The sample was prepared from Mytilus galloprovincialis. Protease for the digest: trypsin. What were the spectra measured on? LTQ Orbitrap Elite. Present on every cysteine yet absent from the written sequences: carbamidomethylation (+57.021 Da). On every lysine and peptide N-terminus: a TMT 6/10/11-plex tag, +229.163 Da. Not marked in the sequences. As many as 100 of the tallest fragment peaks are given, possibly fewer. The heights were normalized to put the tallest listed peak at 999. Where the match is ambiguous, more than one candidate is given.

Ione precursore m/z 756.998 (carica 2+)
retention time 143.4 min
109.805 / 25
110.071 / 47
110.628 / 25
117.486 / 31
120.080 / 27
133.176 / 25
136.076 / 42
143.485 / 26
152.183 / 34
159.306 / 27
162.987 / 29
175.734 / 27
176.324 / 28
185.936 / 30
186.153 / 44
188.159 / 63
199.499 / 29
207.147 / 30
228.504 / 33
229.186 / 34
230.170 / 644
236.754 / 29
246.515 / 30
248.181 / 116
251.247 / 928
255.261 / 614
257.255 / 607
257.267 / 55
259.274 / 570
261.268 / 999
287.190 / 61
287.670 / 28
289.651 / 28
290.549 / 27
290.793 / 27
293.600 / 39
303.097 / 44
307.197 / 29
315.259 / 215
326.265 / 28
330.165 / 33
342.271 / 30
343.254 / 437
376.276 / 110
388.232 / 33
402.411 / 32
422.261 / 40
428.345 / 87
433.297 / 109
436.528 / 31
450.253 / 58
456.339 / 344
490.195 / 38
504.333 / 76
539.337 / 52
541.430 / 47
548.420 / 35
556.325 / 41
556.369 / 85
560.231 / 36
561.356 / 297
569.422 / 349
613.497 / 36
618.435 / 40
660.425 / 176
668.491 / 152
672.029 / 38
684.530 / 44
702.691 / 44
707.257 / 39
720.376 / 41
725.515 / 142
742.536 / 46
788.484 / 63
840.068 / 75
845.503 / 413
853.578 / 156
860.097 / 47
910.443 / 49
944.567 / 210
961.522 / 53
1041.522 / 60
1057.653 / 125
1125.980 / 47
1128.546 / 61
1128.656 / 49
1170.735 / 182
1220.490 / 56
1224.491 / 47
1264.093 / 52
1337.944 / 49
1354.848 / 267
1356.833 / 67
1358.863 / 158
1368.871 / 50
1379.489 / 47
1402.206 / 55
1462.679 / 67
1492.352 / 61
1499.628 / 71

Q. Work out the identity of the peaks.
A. y1 at 376.276 | y2 at 433.297 | y3 at 504.333 | y4 at 561.356 | y5 at 660.425 | y6 at 788.484 | y7 at 845.503 | y8 at 944.567 | y9 at 1057.653 | y10 at 1170.735 | b1 at 343.254 | b2 at 456.339 | b3 at 569.422 | b4 at 668.491 | b5 at 725.515 | b6 at 853.578 | a1 at 315.259 | a2 at 428.345 | a3 at 541.430 | intact tag at 230.170

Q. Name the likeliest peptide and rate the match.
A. ILLVGQVGAGK (confident)

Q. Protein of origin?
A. TLDc domain-containing protein (MGAL_10B008605, A0A8B6CYY9), residues 243 to 253; number of other genes with the same peptide: 3.

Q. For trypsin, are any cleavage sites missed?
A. Zero.

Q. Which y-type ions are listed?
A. y1, y2, y3, y4, y5, y6, y7, y8, y9 and y10.